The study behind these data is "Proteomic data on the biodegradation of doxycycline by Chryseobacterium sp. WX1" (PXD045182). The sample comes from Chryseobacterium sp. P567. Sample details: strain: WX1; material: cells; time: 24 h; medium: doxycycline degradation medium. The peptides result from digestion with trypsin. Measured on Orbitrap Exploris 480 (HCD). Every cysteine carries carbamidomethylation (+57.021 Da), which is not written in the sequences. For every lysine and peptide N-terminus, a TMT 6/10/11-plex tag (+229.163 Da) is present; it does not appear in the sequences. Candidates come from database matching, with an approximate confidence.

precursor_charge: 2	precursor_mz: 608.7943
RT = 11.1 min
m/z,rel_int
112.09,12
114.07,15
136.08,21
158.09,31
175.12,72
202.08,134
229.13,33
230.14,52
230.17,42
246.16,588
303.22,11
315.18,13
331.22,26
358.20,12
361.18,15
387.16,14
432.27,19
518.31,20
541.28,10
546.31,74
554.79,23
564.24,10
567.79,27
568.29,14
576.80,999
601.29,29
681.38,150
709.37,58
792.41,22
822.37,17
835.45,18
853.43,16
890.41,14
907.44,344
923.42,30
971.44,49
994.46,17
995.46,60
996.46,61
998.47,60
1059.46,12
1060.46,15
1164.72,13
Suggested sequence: TTNYM(+15.99)DAR (0.99)
Chemical formula: C47[13C]4H82N13[15N]O18S | Monoisotopic mass: 1215.5757 Da | Precursor error: -1.3 ppm | Bond coverage: 7 of 7 | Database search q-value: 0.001 | Observed mass: 1215.574 Da | Specificity: one end was not made by the enzyme | Order not shown by the fragments: none
Fragment matches:
ion	m/z
imm. R-NH3	112.09
imm. Y	136.08
y1-NH3	158.09
y1	175.12
y2-NH3	229.13
cleaved tag	230.17
y2	246.16
a1	303.22
b1	331.22
y3	361.18
b2	432.27
a3	518.31
b3	546.31
precursor-CH4SO++	576.80
a4	681.38
b4	709.37
b5-CH4SO	792.41
y7-CH4SO	822.37
b6-CH4SO	907.44
b6	971.44